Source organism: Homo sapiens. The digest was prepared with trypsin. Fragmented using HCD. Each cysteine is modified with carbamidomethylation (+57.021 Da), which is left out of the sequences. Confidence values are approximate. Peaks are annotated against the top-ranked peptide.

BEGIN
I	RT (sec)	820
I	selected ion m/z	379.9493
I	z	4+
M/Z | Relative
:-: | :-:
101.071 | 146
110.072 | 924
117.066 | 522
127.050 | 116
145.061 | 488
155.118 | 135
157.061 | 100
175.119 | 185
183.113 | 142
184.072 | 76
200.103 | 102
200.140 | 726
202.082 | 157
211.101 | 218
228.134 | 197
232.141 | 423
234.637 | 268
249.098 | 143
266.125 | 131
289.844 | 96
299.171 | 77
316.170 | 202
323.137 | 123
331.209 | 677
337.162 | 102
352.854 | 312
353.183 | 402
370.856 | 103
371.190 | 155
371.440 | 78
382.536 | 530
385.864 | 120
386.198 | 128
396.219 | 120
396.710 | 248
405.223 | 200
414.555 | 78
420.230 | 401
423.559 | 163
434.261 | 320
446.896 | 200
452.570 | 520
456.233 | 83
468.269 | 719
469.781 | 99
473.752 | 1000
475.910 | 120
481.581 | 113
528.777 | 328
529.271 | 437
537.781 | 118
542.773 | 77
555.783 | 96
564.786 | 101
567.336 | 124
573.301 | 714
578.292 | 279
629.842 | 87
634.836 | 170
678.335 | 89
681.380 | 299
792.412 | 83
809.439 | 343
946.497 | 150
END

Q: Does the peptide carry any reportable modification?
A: No modification to report.

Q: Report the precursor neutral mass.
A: 1515.768 Da, the result of (m/z minus 1.00728) times 4.

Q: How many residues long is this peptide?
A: 14 residues long.

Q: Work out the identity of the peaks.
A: 101.071 (immonium Q), 110.072 (immonium H), 117.066 (a2+), 127.050 (b2-H2O+), 145.061 (b2+), 175.119 (y1+), 184.072 (int. SN-H2O), 200.103 (int. AQ), 200.140 (int. NL-CO), 202.082 (int. SN), 228.134 (int. NL), 232.141 (y2+), 234.637 (y4++), 266.125 (int. QH), 299.171 (int. NLA), 316.170 (y8+++), 331.209 (y3+), 337.162 (int. AQH), 382.536 (y10+++), 396.710 (y7-NH3++), 405.223 (y7++), 420.230 (y11+++), 468.269 (y4+), 473.752 (y8++), 529.271 (y9-NH3++), 537.781 (y9++), 564.786 (y10-NH3++), 567.336 (y5+), 573.301 (y10++), 629.842 (y11++), 681.380 (y6+), 792.412 (y7-NH3+), 809.439 (y7+), 946.497 (y8+)

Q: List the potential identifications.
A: {"GSNLAQHQNVHVGR": 0.99}

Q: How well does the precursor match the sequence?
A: We calculate m/z 379.9486, so the error is +1.7 ppm.

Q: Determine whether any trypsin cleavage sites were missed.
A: No missed sites.

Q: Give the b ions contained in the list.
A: b2.

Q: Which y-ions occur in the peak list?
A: y1, y2, y3, y4, y5, y6, y7, y8, y9, y10 and y11.